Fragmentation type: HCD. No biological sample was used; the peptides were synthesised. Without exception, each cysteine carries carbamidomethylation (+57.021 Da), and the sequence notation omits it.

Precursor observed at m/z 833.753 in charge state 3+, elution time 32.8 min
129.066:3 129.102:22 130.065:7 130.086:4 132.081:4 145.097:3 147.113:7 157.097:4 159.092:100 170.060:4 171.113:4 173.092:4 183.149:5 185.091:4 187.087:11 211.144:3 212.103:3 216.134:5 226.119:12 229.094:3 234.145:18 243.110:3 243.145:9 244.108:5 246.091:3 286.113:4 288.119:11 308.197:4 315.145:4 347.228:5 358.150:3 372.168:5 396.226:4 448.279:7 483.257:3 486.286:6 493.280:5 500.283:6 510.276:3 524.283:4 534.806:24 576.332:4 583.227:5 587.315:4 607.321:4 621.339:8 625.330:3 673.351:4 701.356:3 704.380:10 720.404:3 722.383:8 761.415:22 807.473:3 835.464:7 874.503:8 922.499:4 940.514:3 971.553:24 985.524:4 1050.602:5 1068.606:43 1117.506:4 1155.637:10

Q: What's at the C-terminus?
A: Lysine (K).

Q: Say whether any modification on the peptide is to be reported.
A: No reportable modification.

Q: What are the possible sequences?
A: GAWGNNMNSGLNKSPPLGGAQTISK (firm, 99%)

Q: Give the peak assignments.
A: y1 147.113, y2 234.145, y3 347.228, y4 448.279, y5 576.332, y8 761.415, y9 874.503, y10 971.553, y11 1068.606, y11²⁺ 534.806, y12 1155.637, b2 129.066, b3 315.145, b4 372.168, y1-H2O 129.102, y1-NH3 130.086, y2-H2O 216.134, y11-H2O 1050.602, b6-NH3 583.227, internal-SP-CO 157.097, internal-GL 171.113, internal-PL-CO 183.149, internal-SP 185.091, internal-PL 211.144, internal-NN 229.094, internal-NK 243.145, internal-WG 244.108, internal-NM 246.091, internal-GNN 286.113, internal-PPL 308.197, internal-WGN 358.150, internal-PLGGA 396.226, internal-PPLGGA 493.280, internal-PLGGAQ 524.283, imm W 159.092